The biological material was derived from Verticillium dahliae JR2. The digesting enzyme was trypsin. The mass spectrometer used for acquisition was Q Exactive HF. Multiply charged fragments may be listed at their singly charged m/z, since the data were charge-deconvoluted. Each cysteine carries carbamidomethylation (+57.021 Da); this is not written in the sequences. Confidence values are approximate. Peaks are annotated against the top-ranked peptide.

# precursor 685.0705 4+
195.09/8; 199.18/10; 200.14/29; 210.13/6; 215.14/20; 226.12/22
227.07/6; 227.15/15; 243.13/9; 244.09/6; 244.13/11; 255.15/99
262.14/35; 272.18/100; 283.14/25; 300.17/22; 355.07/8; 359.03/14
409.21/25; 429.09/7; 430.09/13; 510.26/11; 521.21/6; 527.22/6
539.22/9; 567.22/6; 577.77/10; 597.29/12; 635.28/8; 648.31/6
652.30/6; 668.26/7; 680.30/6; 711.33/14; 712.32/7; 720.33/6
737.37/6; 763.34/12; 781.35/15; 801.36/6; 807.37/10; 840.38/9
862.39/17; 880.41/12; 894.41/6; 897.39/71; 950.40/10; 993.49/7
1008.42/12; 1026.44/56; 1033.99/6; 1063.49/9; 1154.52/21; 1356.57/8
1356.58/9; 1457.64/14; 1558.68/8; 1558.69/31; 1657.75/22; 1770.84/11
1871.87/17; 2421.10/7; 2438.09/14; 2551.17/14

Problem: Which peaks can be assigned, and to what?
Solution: y2 262.14, y3 409.21, y4 510.26, y5 597.29, y6 711.33, y7 840.38, y8 897.39, y9 1026.44, y10 1154.52, y10^2 577.77, y11^2 635.28, y12 1356.58, y13 1457.64, y14 1558.69, y15 1657.75, y16 1770.84, y17 1871.87, y22 2438.09, y23 2551.17, b2 300.17, y2-18 244.13, y9-18 1008.42, y22-17 2421.10, b8-17 950.40, b9-17 1063.49, a2 272.18, int GH 195.09, int TL 215.14, int LE 243.13, int DQ 244.09

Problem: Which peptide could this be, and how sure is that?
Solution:
* WLEDQGHTLVTTSDKEGENSTFDK (99%)

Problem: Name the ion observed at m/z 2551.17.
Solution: Identity of m/z 2551.17: y23 - the last 23 residues (LEDQGHTLVTTSDKEGENSTFDK), charge 1+.

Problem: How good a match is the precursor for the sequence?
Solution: Calculated m/z 685.0701 implies an error of +0.5 ppm.

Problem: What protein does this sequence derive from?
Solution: Formate dehydrogenase (BJF96_g1329, A0AA44WQ41), residues 34 to 57 (not unique: other genes encoding it, 1).